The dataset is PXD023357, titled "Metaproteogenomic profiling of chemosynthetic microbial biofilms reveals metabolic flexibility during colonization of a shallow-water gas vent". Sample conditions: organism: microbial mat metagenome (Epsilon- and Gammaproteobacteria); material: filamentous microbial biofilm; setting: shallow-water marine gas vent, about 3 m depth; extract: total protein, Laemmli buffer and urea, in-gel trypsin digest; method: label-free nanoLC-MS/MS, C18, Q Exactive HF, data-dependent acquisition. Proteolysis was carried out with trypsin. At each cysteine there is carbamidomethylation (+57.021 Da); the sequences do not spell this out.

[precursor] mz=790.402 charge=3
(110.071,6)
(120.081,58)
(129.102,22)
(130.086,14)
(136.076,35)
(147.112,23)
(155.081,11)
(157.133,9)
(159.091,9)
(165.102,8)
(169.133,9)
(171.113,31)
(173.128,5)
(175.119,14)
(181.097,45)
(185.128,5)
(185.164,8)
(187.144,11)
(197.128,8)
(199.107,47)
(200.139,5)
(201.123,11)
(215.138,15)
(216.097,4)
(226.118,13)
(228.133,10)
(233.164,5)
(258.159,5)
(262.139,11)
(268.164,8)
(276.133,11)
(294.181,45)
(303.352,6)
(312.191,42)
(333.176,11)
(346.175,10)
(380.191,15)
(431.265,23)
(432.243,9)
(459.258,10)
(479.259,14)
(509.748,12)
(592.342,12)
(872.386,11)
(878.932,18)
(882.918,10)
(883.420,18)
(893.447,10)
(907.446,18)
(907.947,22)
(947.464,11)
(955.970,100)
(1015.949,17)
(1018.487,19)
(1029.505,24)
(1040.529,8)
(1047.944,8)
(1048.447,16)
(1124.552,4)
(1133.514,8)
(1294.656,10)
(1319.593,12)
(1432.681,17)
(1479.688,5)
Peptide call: PTIFPGPQVLWDWREDVADK
Match confidence: 99%
Alternative assignments: nothing close
PTMs: none; Chemical formula: C111H161N27O31; Calculated mass: 2368.1852 Da; Explained intensity: 74%; Observed mass: 2368.184 Da; Termini: one end was not made by the enzyme
Annotation: 147.11 = y1 +K | 262.14 = y2 +D | 333.18 = y3 +A | 432.24 = y4 +V | 1018.49 = y8 | 509.75 = y8^2 | 1133.51 = y9 +D | 1319.59 = y10 +W | 1432.68 = y11 +L | 878.93 = y14^2 +PQV | 907.45 = y15^2 +G | 955.97 = y16^2 +P | 1029.51 = y17^2 +F | 199.11 = b2 +PT | 312.19 = b3 +I | 459.26 = b4 +F | 129.10 = y1-18 | 130.09 = y1-17 | 947.46 = y16-17^2 | 181.10 = b2-18 | 294.18 = b3-18 | 171.11 = a2 | 431.27 = a4 | 155.08 = internal PG | 187.14 = internal TI-28 | 197.13 = internal TI-18 | 200.14 = internal QV-28 | 215.14 = internal TI | 226.12 = internal PQ | 228.13 = internal QV | 380.19 = internal PGPQ | 479.26 = internal PGPQV | 592.34 = internal PGPQVL | 120.08 = imm. F | 159.09 = imm. W | 907.95 = y15^2 13C